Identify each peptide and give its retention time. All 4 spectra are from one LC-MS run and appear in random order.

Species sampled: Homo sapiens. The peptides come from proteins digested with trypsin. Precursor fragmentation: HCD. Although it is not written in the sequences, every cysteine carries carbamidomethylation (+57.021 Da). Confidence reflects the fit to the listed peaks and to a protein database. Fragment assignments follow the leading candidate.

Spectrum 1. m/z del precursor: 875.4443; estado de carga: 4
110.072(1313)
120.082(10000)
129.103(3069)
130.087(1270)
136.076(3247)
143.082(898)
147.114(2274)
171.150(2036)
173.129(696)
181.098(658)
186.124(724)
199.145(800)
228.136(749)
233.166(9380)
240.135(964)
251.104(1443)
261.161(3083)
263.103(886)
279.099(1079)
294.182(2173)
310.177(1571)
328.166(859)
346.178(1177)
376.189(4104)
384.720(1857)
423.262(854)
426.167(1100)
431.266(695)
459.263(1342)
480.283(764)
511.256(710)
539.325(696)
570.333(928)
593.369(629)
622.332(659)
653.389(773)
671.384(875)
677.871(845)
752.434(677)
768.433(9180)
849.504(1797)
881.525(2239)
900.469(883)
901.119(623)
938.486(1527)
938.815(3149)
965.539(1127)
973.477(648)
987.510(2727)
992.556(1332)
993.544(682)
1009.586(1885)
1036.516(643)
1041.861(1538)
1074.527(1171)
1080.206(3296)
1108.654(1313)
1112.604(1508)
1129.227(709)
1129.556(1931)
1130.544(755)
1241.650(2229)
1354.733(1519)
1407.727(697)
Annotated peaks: 147.114 is y1 +K, 294.182 is y2 +F, 480.283 is y4 +SV, 593.369 is y5 +L, 965.539 is y8 +DKE, 1112.604 is y9 +F, 1241.650 is y10 +E, 1354.733 is y11 +L, 677.871 is y11^2+, 900.469 is y23^3+, 938.486 is y24^3+ +N, 987.510 is y25^3+ +F, 1041.861 is y26^3+ +Y, 1080.206 is y27^3+ +D, 1129.227 is y28^3+ +F, 261.161 is b2 +LF, 376.189 is b3 +D, 1129.556 is b19^2+, 129.103 is y1-H2O, 130.087 is y1-NH3, 233.166 is a2, 251.104 is int. DY-CO, 263.103 is int. FD, 279.099 is int. DY, 426.167 is int. FDY, 120.082 is imm F, 136.076 is imm Y, 938.815 is y24^3+ isotope
Candidate: LFDYFNQEVFRDNNGTALLEFDKELSVFK
Confidence: 90%
Lower-ranked matches: none close
Recorded at 59.0 min

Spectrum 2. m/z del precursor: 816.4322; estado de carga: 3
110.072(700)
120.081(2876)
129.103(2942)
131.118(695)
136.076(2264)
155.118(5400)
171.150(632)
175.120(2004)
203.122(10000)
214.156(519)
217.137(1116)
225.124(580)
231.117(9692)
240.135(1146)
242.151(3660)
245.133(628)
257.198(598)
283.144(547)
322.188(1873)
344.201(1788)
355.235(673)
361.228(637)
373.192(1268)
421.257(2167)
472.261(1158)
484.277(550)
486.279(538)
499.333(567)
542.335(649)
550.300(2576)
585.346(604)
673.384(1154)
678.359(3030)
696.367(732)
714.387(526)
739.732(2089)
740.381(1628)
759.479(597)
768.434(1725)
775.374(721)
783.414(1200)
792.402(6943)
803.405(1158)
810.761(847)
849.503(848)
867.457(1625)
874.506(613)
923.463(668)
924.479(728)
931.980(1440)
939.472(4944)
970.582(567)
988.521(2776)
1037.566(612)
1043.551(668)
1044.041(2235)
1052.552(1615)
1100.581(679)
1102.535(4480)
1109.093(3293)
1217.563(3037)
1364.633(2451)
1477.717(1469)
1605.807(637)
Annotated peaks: 175.120 is y1 +R, 322.188 is y2 +F, 421.257 is y3 +V, 550.300 is y4 +E, 678.359 is y5 +Q, 792.402 is y6 +N, 939.472 is y7 +F, 1102.535 is y8 +Y, 1217.563 is y9 +D, 1364.633 is y10 +F, 1477.717 is y11 +L, 1605.807 is y12 +K, 803.405 is y12^2+, 867.457 is y13^2+ +K, 931.980 is y14^2+ +E, 988.521 is y15^2+ +L, 1052.552 is y16^2+ +Q, 1109.093 is y17^2+ +L, 739.732 is y17^3+, 783.414 is y18^3+ +M, 231.117 is b2 +VM, 344.201 is b3 +L, 472.261 is b4 +Q, 585.346 is b5 +L, 714.387 is b6 +E, 970.582 is b8 +KK, 542.335 is b9^2+ +L, 673.384 is b11^2+ +FD, 775.374 is y6-NH3, 923.463 is y14-NH3^2+, 1043.551 is y16-H2O^2+, 1044.041 is y16-NH3^2+, 1100.581 is y17-NH3^2+, 203.122 is a2, 810.761 is precursor-NH3^3+, 214.156 is int. LQ-CO, 217.137 is int. ML-CO, 242.151 is int. LQ, 245.133 is int. ML, 257.198 is int. KK, 355.235 is int. LQL, 373.192 is int. MLQ, 484.277 is int. LQLE, 486.279 is int. MLQL, 120.081 is imm F, 136.076 is imm Y
Candidate: VMLQLEKKLFDYFNQEVFR
Confidence: 99%
Lower-ranked matches: none close
Recorded at 58.8 min

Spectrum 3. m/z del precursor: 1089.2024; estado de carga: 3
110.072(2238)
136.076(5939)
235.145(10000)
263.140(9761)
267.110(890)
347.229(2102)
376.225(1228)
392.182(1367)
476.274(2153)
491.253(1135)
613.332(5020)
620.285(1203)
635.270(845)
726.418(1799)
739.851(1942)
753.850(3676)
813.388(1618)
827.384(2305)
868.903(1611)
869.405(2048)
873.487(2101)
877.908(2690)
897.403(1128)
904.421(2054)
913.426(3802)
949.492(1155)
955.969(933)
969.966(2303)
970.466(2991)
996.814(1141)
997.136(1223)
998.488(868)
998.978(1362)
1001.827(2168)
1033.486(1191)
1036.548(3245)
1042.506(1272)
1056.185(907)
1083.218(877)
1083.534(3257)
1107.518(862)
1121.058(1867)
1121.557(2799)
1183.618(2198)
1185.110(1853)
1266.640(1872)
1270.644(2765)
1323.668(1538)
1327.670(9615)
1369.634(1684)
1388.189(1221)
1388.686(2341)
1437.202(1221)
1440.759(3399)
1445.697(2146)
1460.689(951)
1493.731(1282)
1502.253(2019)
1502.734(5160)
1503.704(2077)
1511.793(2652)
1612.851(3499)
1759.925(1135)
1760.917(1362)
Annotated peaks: 347.229 is y3 +SLK, 476.274 is y4 +E, 613.332 is y5 +H, 726.418 is y6 +L, 873.487 is y7 +F, 1036.548 is y8 +Y, 1183.618 is y9 +F, 1270.644 is y10 +S, 1327.670 is y11 +G, 1440.759 is y12 +L, 1511.793 is y13 +A, 1612.851 is y14 +T, 1759.925 is y15 +F, 1121.058 is y19^2+, 1185.110 is y20^2+ +K, 1266.640 is y21^2+ +Y, 1323.668 is y22^2+ +N, 1388.189 is y23^2+ +E, 1445.697 is y24^2+ +D, 1502.253 is y25^2+ +L, 1001.827 is y25^3+, 1056.185 is y26^3+ +Y, 263.140 is b2 +VY, 376.225 is b3 +L, 491.253 is b4 +D, 897.403 is b7 +ENY, 1369.634 is b11, 753.850 is b12^2+ +H, 827.384 is b13^2+ +F, 877.908 is b14^2+ +T, 913.426 is b15^2+ +A, 969.966 is b16^2+ +L, 998.488 is b17^2+ +G, 1503.704 is b25^2+, 1493.731 is y25-NH3^2+, 868.903 is b14-H2O^2+, 869.405 is b14-NH3^2+, 904.421 is b15-H2O^2+, 1033.486 is b18-NH3^2+, 235.145 is a2, 1083.534 is precursor-NH3^3+, 267.110 is int. EH, 392.182 is int. YLD, 110.072 is imm H, 136.076 is imm Y, 970.466 is b16^2+ isotope, 1121.557 is y19^2+ isotope, 1388.686 is y23^2+ isotope, 1760.917 is y15 isotope
Candidate: VYLDENYKSQEHFTALGSFYFLHESLK
Confidence: 99%
Lower-ranked matches: none close
Recorded at 48.6 min

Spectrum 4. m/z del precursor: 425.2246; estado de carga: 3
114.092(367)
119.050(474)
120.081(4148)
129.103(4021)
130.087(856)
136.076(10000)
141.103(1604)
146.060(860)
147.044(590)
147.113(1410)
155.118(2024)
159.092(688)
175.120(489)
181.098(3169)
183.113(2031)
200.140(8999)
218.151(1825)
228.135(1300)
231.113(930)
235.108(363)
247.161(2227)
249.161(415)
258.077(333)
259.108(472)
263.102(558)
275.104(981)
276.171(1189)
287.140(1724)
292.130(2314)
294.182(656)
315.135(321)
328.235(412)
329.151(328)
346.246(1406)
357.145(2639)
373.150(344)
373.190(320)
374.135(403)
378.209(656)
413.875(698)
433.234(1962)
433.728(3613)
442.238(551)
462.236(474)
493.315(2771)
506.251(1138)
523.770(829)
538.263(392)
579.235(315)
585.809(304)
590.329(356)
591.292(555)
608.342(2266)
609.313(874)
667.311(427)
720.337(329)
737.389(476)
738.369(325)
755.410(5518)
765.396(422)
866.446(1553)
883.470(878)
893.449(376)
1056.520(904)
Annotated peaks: 147.113 is y1 +K, 218.151 is y2 +A, 346.246 is y3 +K, 493.315 is y4 +F, 247.161 is y4^2+, 608.342 is y5 +D, 755.410 is y6 +F, 378.209 is y6^2+, 883.470 is y7 +Q, 442.238 is y7^2+, 523.770 is y8^2+ +Y, 228.135 is b2 +NI, 1056.520 is b8, 129.103 is y1-H2O, 130.087 is y1-NH3, 328.235 is y3-H2O, 590.329 is y5-H2O, 866.446 is y7-NH3, 433.234 is y7-H2O^2+, 433.728 is y7-NH3^2+, 373.190 is b3-H2O, 200.140 is a2, 235.108 is int. FD-CO, 263.102 is int. FD, 276.171 is int. FK, 292.130 is int. YQ, 462.236 is int. DFKA, 120.081 is imm F, 136.076 is imm Y
Candidate: NIYQFDFKAK
Confidence: 99%
Lower-ranked matches: none close
Recorded at 37.3 min